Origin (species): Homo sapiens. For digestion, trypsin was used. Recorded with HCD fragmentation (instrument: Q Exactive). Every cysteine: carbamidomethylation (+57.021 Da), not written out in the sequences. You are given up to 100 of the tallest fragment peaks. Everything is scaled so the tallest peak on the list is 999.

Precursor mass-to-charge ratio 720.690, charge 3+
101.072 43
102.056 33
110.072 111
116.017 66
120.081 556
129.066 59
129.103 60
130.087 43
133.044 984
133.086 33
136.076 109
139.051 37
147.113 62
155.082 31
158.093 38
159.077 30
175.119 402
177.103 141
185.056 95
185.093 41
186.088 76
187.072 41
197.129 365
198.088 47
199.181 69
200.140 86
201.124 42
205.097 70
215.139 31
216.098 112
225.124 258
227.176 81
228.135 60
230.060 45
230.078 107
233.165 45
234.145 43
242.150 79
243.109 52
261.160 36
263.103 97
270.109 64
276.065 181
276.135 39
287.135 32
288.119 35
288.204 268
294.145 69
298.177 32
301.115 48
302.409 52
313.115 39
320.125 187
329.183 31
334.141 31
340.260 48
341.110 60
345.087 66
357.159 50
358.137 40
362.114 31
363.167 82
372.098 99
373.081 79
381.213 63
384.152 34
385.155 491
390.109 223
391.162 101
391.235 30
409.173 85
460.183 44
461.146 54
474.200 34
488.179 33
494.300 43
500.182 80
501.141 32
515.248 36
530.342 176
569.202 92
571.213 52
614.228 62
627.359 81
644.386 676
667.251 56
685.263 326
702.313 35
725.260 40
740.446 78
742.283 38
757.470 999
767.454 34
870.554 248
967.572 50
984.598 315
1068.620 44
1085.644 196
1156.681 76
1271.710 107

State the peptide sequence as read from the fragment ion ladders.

Charge 3+ and m/z 720.690 put the neutral mass of the precursor at 2159.048 Da.

Reading the y ions from the C-terminus, with water plus a proton (19.018) as the start:
y1 175.119: +156.101 = R
y2 288.204: +113.085 = L/I
y ion 530.342: +242.138 = maybe E + L/I, or K + N; order not shown
y ion 644.386: +114.044 = N
y ion 757.470: +113.084 = L/I
y ion 870.554: +113.084 = L/I
y ion 984.598: +114.044 = N
y ion 1085.644: +101.046 = T
y ion 1156.681: +71.037 = A
y ion 1271.710: +115.029 = D
The last y ion falls 888.35 short of MH+, which corresponds to residues left unassigned

b ions in order from the N-terminus, measured from a proton (1.007):
b ion 225.124: +224.117 = residues left unassigned
b ion 385.155: +160.031 = C(+57.02)
b ion 500.182: +115.027 = D
b ion 614.228: +114.046 = N
b ion 685.263: +71.035 = A
b ion 742.283: +57.020 = G

The complement of y 1271.710 lies 147.07 from b 742.283: F

From these steps alone: [224.117 Da]CDNAGFDATNLLN[242.138 Da]LR. I and L are not distinguished.

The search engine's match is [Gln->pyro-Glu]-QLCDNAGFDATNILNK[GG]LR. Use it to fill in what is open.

224.117 = [Gln->pyro-Glu]-QL (calculated 224.116)
242.138 = K[GG] (calculated 242.138)
Calculated mass 2159.043 Da; observed 2159.048 Da.

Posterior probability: 0.99
Identified fragments: imm(Q) (101.072) | imm(F) (120.081) | internal-AG (129.066) | imm(C(cam)) (133.044) | y1-NH3+ (158.093) | internal-DA-CO (159.077) | y1+ (175.119) | internal-GF-CO (177.103) | internal-NA (186.088) | internal-DA (187.072) | a2+ (197.129) | internal-TN-H2O (198.088) | internal-IL-CO (199.181) | internal-NI-CO (200.140) | internal-GF (205.097) | internal-TN (216.098) | b2+ (225.124) | internal-IL (227.176) | internal-NI (228.135) | internal-DN (230.078) | internal-NAG (243.109) | internal-FD (263.103) | internal-DAT-H2O (270.109) | internal-CD (276.065) | internal-AGF (276.135) | internal-ATN (287.135) | internal-DAT (288.119) | y2+ (288.204) | internal-DNA (301.115) | internal-GFD (320.125) | internal-TNI (329.183) | internal-FDA (334.141) | a3+ (357.159) | internal-DNAG (358.137) | b3+ (385.155) | internal-CDN (390.109) | internal-AGFD (391.162) | internal-CDNA (461.146) | b4+ (500.182) | y3+ (530.342) | b5+ (614.228) | y4-NH3+ (627.359) | y4+ (644.386) | b6-H2O+ (667.251) | b6+ (685.263) | b7-NH3+ (725.260) | y5-NH3+ (740.446) | b7+ (742.283) | y5+ (757.470) | y6+ (870.554) | y7-NH3+ (967.572) | y7+ (984.598) | y8-NH3+ (1068.620) | y8+ (1085.644) | y9+ (1156.681) | y10+ (1271.710)